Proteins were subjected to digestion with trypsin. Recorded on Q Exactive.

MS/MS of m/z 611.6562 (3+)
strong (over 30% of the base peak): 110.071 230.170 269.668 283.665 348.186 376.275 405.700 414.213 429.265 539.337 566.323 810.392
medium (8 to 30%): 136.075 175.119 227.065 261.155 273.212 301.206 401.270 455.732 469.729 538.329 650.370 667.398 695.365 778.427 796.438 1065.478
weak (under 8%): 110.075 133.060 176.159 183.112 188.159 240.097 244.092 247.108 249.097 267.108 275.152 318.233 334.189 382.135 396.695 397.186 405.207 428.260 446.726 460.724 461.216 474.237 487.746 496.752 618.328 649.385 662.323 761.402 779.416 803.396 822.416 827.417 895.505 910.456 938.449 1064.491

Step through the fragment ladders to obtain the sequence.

Precursor: m/z 611.6562; charge: 3+; neutral mass: 1831.947 Da.

y ions, from the C-terminus, starting at water plus a proton (19.018):
y1 376.275: +357.257 = K(+229.16)
y2 539.337: +163.062 = Y
y3 667.398: +128.061 = Q
y4 796.438: +129.040 = E
y5 895.505: +99.067 = V
Taking the last y ion from MH+ leaves 937.45 = an unassigned stretch

Stepping through the b ions from the N-terminus, beginning from a proton (1.007):
b1 301.206: +300.199 = A with the terminal +229.16
b2 429.265: +128.059 = Q
b3 566.323: +137.058 = H
b4 695.365: +129.042 = E
b5 810.392: +115.027 = D
b6 938.449: +128.057 = Q

Calculated mass 1831.947 Da; matched peptide [TMT6plex]-AQHEDQVEQYK[TMT6plex].

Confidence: very strong, 99%
Peak identities: 376.275 y1, 539.337 y2, 667.398 y3, 796.438 y4, 895.505 y5, 301.206 b1, 429.265 b2, 566.323 b3, 283.665 b3^2, 695.365 b4, 348.186 b4^2, 810.392 b5, 405.700 b5^2, 938.449 b6, 469.729 b6^2, 649.385 y3-H2O, 650.370 y3-NH3, 778.427 y4-H2O, 779.416 y4-NH3, 275.152 b3-NH3^2, 396.695 b5-H2O^2, 397.186 b5-NH3^2, 460.724 b6-H2O^2, 461.216 b6-NH3^2, 273.212 a1, 401.270 a2, 538.329 a3, 910.456 a6, 244.092 int. DQ, 249.097 int. HE-H2O, 267.108 int. HE, 382.135 int. HED, 110.071 imm. H, 136.075 imm. Y, 230.170 intact tag